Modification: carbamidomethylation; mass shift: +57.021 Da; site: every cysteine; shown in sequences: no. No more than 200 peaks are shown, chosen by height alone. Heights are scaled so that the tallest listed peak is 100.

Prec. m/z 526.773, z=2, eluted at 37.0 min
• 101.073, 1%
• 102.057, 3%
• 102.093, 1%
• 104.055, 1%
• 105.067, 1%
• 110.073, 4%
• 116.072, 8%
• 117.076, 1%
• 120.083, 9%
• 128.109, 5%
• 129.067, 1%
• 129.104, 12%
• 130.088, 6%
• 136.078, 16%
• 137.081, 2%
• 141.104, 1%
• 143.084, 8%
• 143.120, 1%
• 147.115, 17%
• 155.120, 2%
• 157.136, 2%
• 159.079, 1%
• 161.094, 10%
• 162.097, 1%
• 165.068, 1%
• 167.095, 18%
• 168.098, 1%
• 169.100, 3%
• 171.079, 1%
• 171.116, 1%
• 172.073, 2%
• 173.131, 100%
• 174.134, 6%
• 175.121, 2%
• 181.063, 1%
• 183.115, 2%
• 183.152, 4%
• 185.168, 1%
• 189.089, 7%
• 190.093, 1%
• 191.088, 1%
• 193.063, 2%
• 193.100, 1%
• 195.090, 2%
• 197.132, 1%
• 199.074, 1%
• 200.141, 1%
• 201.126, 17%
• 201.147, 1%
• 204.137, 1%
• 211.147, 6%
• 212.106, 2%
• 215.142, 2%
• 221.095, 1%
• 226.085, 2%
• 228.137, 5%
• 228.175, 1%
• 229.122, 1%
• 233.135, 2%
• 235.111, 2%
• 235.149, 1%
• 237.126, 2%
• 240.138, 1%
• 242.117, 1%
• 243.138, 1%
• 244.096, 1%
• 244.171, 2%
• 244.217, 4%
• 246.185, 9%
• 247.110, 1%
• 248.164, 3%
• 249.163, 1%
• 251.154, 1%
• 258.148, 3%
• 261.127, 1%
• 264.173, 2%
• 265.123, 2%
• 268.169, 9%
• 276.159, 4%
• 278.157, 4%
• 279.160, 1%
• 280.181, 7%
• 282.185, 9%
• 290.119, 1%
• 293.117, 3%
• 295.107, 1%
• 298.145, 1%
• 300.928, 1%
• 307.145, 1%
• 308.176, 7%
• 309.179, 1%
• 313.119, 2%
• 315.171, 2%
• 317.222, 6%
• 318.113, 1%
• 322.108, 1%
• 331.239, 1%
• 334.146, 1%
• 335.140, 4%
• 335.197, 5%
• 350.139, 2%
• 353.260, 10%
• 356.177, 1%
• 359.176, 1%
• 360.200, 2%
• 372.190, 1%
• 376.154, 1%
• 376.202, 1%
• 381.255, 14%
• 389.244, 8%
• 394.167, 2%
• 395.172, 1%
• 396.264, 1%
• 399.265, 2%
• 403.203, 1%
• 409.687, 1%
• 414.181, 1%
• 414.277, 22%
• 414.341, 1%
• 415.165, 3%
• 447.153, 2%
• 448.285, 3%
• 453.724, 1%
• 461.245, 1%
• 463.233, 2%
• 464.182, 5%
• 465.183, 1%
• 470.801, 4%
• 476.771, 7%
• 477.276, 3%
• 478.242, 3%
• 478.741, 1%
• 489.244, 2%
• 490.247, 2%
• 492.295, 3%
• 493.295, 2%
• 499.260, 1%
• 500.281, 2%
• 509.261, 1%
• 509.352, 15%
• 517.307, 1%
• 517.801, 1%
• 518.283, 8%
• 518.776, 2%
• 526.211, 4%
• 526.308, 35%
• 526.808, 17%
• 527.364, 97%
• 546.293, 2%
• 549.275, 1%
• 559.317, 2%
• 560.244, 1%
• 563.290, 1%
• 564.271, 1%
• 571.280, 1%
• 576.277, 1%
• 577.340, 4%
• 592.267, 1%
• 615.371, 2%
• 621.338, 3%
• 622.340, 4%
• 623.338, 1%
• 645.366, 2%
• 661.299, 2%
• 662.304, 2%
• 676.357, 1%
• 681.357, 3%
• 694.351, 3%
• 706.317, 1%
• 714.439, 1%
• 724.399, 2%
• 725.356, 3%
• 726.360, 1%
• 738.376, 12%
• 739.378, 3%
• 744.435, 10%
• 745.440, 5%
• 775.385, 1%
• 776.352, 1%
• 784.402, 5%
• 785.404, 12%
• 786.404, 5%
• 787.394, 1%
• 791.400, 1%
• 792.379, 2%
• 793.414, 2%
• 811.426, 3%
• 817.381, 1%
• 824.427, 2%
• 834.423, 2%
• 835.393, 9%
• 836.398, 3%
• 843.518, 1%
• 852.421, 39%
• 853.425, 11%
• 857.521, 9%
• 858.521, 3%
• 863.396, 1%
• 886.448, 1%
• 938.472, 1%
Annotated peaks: Imm-E at 102.06, y_1-H2O at 129.10, y_1-NH3 at 130.09, Imm-Y at 136.08, Imm-Y+i at 137.08, y_1 at 147.12, a_2 at 173.13, a_2+i at 174.13, b_2-H2O at 183.12, b_2 at 201.13, y_2-H2O at 258.15, y_2 at 276.16, b_3-NH3 at 298.15, b_3 at 315.17, int. NGY at 335.14, int. GYE at 350.14, b_4 at 372.19, y_3 at 389.24, int. NGYE at 464.18, int. NGYE+i at 465.18, y_4-H2O at 500.28, y_5 at 681.36, y_6 at 738.38, y_6+i at 739.38, y_7-NH3 at 835.39, y_7-NH3+i at 836.40, y_7 at 852.42, y_7+i at 853.43
Assignment: SINGYELEK
Confidence: 0.99
Mods: none
Formula: C46H73N11O17
Calculated monoisotopic mass: 1051.5186 Da
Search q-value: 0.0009
Protein's organism: Carnobacterium maltaromaticum
Residues the ladder does not order: S1-I2, Y5-E6

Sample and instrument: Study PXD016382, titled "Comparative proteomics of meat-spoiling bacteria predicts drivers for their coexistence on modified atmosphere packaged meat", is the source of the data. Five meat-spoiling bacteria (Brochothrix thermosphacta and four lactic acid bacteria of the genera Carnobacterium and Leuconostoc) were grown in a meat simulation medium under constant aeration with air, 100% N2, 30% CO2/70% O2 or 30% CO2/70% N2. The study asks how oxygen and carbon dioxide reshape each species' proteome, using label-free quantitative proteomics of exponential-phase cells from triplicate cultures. Sample details: material: bacterial cells; medium: meat simulation medium; time: exponential growth phase. The protein sample was treated with trypsin for digestion. The measurements used Q Exactive HF-X as the mass spectrometer and HCD for fragmentation.